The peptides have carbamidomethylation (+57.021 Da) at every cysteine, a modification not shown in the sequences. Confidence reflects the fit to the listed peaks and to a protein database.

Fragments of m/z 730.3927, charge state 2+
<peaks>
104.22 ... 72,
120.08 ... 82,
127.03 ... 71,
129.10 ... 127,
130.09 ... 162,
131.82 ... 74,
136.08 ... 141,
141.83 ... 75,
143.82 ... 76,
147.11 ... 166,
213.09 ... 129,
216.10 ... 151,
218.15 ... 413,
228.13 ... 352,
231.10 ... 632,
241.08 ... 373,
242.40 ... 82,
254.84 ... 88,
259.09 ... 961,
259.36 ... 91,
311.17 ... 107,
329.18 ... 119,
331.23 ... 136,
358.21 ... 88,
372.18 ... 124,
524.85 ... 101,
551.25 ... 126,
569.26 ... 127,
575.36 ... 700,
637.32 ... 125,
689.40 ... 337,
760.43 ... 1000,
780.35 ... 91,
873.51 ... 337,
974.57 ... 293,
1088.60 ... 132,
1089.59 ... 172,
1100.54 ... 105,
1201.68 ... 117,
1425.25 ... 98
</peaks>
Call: Q[Deamidated]ELNTLANPFLAK, confident
Mods: deamidation on Q1; Molecular formula: C66H106N16O21; Calculated mass: 1458.7718 Da; Precursor mass error: -0.7 ppm; Protein: Alpha-hemoglobin-stabilizing protein (AHSP, Q9NZD4); Protein positions: 72-84; Taxon: Homo sapiens
Fragment ions:
760.43  y7
259.09  b2
575.36  y5
231.10  a2
218.15  y2
241.08  b2-18
228.13  int(LN)
689.40  y6
873.51  y8
974.57  y9
147.11  y1
130.09  y1-17
216.10  int(NT)
331.23  y3
1088.60  y10
569.26  b5-18
129.10  y1-18
372.18  b3
329.18  int(LNT)
311.17  int(LNT-18)
358.21  int(PFL)
120.08  imm. F

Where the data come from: Source species: Homo sapiens. Sample details: material: cord blood-derived erythroid cells; method: label-free, Q Exactive. Protein digestion was performed with trypsin. Peptides were fragmented with HCD.